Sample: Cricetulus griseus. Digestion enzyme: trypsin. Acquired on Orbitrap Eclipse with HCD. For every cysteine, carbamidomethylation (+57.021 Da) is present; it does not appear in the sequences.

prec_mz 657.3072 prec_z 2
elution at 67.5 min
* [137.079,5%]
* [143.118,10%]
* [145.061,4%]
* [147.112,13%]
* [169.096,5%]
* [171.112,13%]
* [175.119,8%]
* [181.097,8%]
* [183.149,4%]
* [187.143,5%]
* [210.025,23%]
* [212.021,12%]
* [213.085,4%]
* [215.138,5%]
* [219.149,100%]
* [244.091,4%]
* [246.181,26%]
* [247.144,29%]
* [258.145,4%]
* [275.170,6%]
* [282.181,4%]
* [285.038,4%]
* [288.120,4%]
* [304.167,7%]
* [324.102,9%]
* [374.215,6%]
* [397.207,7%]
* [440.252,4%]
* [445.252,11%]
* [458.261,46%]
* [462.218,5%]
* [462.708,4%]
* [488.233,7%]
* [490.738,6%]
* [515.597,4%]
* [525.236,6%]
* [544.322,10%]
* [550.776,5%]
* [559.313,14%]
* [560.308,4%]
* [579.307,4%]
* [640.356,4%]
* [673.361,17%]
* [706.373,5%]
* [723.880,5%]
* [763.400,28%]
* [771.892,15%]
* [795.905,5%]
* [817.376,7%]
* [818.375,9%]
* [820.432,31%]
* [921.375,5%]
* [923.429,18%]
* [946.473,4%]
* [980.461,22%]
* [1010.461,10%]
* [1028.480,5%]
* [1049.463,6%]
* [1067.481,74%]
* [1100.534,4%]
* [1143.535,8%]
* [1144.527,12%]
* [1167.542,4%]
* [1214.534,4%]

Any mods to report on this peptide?
Modifications to report: none.

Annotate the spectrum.
145.061 (int(GS)), 147.112 (y1), 213.085 (int(PD)), 219.149 (a2), 246.181 (y2), 247.144 (b2), 304.167 (b3), 440.252 (y4-H2O), 458.261 (y4), 462.218 (y8²⁺), 525.236 (y10-H2O²⁺), 559.313 (y5), 706.373 (y6), 763.400 (y7), 923.429 (y8), 1010.461 (y9), 1049.463 (y10-H2O), 1067.481 (y10)

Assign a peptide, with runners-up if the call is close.
FVGSCGFTPDVK
Probability correct: 90%

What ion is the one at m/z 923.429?
m/z 923.429, ion y8, the last 8 residues (CGFTPDVK), charge 1+.

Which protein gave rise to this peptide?
Transducin beta-like protein 2 (Tbl2, A0A3L7HMJ0), residues 240 to 251 (shared; other genes: 1).

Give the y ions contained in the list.
y1, y2, y4, y5, y6, y7, y8, y9 and y10.